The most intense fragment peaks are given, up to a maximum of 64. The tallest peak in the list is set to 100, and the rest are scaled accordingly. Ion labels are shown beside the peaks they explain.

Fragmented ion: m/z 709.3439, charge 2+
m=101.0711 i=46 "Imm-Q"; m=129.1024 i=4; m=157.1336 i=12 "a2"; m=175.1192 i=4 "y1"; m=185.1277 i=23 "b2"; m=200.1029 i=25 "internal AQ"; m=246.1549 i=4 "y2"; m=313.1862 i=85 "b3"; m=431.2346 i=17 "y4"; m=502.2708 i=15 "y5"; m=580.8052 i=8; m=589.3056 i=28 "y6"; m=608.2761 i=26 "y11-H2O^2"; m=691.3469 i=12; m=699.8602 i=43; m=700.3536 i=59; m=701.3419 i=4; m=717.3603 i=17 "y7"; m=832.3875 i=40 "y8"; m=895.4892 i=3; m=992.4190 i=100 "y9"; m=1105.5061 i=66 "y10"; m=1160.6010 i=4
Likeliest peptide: IAQLC[+57.0215]DQSAGQAR - 0.99
Elemental formula: C56H96N20O21S | Precursor error: -3.3 ppm | Share of listed intensity explained: 79% | Cleavages seen: 10 of 12 | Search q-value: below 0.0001 | Protein match: Aerotaxis receptor (PP_4521, Q88EE4) | Protein positions: 484-496 | Species: Pseudomonas putida | Neutral mass: 1416.673 Da

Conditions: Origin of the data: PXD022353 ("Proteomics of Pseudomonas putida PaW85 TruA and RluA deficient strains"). Organism: Pseudomonas putida KT2440. Conditions of this sample: strain: PaW85 (KT2440 isogenic); material: whole cells; genotype: wild type; medium: M9 glucose + casamino acids; time: mid-log phase. The proteins had been digested by trypsin. The instrument in this experiment was LTQ Orbitrap XL.